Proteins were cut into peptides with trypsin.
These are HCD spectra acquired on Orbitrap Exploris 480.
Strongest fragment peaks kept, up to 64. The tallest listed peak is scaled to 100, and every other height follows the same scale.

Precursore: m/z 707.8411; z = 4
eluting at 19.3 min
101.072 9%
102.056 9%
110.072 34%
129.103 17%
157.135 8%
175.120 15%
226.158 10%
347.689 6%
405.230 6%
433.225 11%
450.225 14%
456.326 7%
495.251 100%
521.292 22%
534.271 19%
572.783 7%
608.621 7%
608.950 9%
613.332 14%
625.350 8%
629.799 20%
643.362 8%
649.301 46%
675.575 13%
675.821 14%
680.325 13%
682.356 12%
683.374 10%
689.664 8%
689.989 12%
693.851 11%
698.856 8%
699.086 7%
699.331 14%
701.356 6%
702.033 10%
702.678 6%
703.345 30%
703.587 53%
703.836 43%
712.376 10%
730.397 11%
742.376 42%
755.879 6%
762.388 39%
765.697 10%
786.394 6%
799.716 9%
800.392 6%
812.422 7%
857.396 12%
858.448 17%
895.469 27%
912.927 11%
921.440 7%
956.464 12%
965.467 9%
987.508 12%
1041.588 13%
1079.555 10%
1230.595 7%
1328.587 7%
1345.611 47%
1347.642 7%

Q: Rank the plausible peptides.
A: {"EFRPLSQEQDDPKNTSGHLDEMVR": "99%"}

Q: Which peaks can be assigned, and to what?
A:
175.120 → y1
405.230 → y3
534.271 → y4
649.301 → y5
762.388 → y6
450.225 → y7++
956.464 → y8
572.783 → y10++
629.799 → y11++
693.851 → y12++
742.376 → y13++
495.251 → y13+++
857.396 → y15++
921.440 → y16++
433.225 → b3
643.362 → b5
730.397 → b6
858.448 → b7
987.508 → b8
1230.595 → b10
1345.611 → b11
965.467 → b17++
689.664 → b18+++
765.697 → b20+++
912.927 → y16-NH3++
625.350 → b5-H2O
712.376 → b6-H2O
1328.587 → b11-NH3
102.056 → a1
703.345 → precursor-H2O++++
703.587 → precursor-NH3++++
226.158 → int PK
101.072 → immonium Q
110.072 → immonium H
703.836 → precursor-NH3++++ isotope

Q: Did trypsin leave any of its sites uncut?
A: 1: after K13.

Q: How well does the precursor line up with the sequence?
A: theoretical_mz=707.8372; error=+5.6 ppm.